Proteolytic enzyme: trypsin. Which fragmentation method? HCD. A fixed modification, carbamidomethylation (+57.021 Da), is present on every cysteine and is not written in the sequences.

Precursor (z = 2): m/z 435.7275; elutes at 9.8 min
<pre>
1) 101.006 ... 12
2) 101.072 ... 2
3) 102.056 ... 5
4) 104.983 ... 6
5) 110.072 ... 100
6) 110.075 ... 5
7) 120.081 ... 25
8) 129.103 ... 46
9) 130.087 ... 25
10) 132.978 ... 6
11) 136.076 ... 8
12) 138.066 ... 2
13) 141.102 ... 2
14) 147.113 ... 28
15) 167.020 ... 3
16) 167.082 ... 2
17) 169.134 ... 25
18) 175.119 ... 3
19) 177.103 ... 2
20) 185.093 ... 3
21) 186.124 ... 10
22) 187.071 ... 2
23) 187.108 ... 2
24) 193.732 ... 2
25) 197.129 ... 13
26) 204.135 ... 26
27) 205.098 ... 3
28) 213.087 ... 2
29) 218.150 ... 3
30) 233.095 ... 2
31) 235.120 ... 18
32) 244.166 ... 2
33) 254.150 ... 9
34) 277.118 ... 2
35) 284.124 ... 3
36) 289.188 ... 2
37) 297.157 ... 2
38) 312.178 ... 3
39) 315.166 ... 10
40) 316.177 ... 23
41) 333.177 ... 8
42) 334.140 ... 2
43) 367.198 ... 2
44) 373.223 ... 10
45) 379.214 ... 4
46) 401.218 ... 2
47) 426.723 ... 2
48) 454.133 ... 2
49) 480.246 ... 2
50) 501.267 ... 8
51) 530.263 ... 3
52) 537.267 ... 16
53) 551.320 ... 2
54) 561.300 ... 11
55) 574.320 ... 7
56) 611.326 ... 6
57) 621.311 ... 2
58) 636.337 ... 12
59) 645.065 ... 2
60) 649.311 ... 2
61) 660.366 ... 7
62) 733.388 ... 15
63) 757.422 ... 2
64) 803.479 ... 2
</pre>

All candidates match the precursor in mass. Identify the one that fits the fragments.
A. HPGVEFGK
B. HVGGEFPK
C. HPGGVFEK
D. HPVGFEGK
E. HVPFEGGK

Selected: D, HPVGFEGK. A count of matched b and y ions gives 7 for A, 4 for B, 5 for C, 9 for D and 5 for E.

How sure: 0.99
Fragment matches: 102.056 [Imm-E], 110.072 [Imm-H], 120.081 [Imm-F], 129.103 [y1-H2O], 130.087 [y1-NH3], 147.113 [y1], 169.134 [internal PV-CO], 177.103 [internal GF-CO], 186.124 [y2-H2O], 187.071 [internal EG], 187.108 [y2-NH3], 197.129 [internal PV], 204.135 [y2], 205.098 [internal GF], 235.120 [b2], 254.150 [internal PVG], 277.118 [internal FE], 315.166 [y3-H2O], 316.177 [b3-H2O], 333.177 [y3], 334.140 [internal GFE], 367.198 [y7^2+], 401.218 [internal PVGF], 426.723 [p-H2O^2+], 480.246 [y4], 530.263 [internal PVGFE], 537.267 [y5], 636.337 [y6], 649.311 [b6-H2O], 733.388 [y7]